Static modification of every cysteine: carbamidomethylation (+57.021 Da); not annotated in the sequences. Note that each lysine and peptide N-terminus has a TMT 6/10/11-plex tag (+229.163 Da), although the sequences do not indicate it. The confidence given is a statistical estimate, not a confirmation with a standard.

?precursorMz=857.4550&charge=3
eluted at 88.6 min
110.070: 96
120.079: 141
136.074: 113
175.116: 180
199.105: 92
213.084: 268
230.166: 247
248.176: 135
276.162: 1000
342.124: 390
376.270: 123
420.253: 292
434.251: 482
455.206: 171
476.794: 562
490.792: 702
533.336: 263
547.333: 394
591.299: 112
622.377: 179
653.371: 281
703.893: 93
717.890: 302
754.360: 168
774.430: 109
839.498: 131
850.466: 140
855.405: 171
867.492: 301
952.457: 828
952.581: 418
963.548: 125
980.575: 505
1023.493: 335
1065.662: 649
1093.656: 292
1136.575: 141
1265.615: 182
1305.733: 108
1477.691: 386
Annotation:
175.116,y1
276.162,y2
591.299,y5
754.360,y6
855.405,y7
952.457,y8
1023.493,y9
1136.575,y10
1265.615,y11
1477.691,y13
867.492,b6
434.251,b6(2+)
980.575,b7
490.792,b7(2+)
1093.656,b8
547.333,b8(2+)
1305.733,b10
653.371,b10(2+)
717.890,b11(2+)
774.430,b12(2+)
622.377,b4-NH3
850.466,b6-NH3
963.548,b7-NH3
839.498,a6
952.581,a7
1065.662,a8
199.105,internal PT
213.084,internal PD
342.124,internal PDE
455.206,internal IPDE
136.074,imm. Y
230.166,whole tag
Candidates:
1) GRPVPMLIPDELAPTYSLDTR - 99%
PTMs: only the fixed ones
Chemical formula: C112[13C]4H189N28[15N]O34S
Calculated mass: 2569.3777 Da
Intensity explained: 85%
Bond coverage: 12 of 20
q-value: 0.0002
Protein match: Echinoderm microtubule-associated protein-like 2 (Eml2, Q7TNG5)
Position in protein: 27-47
Order not shown by the fragments: G1-M6, P9-D10, S17-D19

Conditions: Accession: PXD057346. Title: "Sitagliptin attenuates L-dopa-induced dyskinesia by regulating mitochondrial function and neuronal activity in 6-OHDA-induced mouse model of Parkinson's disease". organism=Mus musculus. Conditions of this sample: run type: fraction series; material: striatum; mixed conditions: vehicle + L-dopa and sitagliptin + L-dopa; fraction: fraction 07. Digestion of the proteins employed trypsin. Mass spectrometer: Orbitrap Exploris 240. Fragmentation method: HCD.